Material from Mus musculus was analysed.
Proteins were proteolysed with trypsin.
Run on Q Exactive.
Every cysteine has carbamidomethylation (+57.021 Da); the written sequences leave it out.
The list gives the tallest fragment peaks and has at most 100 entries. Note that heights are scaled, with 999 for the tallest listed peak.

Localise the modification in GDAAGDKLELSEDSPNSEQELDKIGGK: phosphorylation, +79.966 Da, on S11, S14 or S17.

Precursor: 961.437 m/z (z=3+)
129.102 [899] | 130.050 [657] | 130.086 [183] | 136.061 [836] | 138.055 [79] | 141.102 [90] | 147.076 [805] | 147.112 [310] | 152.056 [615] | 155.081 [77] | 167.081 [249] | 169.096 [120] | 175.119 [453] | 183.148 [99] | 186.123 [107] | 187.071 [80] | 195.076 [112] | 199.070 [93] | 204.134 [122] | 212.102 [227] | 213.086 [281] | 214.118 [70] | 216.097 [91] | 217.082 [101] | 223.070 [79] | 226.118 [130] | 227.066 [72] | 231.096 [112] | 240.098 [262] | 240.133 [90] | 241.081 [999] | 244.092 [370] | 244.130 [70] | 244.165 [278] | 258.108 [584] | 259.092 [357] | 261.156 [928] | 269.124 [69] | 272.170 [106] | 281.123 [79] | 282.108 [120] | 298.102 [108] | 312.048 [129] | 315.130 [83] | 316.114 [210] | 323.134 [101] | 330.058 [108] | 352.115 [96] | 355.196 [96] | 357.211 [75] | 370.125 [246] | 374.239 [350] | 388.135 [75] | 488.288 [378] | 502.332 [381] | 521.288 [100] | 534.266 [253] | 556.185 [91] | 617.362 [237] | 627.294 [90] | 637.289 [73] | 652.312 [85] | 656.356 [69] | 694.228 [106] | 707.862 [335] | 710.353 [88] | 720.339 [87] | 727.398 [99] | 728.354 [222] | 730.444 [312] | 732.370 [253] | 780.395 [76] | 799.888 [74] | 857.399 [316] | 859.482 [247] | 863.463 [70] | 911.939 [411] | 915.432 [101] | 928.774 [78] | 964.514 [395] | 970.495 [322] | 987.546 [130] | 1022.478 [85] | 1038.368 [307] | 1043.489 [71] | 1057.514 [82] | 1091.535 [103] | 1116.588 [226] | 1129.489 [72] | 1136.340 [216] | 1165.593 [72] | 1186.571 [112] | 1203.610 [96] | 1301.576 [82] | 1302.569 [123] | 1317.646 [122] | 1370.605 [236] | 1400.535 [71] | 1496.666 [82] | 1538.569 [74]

The modification is located at S14, i.e. GDAAGDKLELSEDS(+79.97)PNSEQELDKIGGK. Fits S14, not S11: b(11) at 1057.514 and b(13) at 1301.576. It is S14, and not S17, that fits y(13)++ at 707.862, y(11) at 1203.610 and y(12) at 1317.646.

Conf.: near certain, 98%
Fragment matches: 261.156: y(3); 129.102: y(1)-H2O; 258.108: internal-DAA; 502.332: y(5); 244.092: b(3); 374.239: y(4); 707.862: y(13)++; 857.399: b(9); 730.444: y(7); 147.112: y(1); 859.482: y(8); 617.362: y(6); 1370.605: b(14)-H3PO4; 1116.588: y(10); 728.354: b(8); 130.086: y(1)-NH3; 987.546: y(9); 1302.569: b(24)-H2O++; 204.134: y(2); 1317.646: y(12); 186.123: y(2)-H2O; 1203.610: y(11); 216.097: a(3); 710.353: b(8)-H2O; 315.130: b(4); 1301.576: b(13); 1057.514: b(11); 928.774: parent-H3PO4+++; 357.211: y(4)-NH3; 799.888: y(15)-H3PO4++; 244.130: y(3)-NH3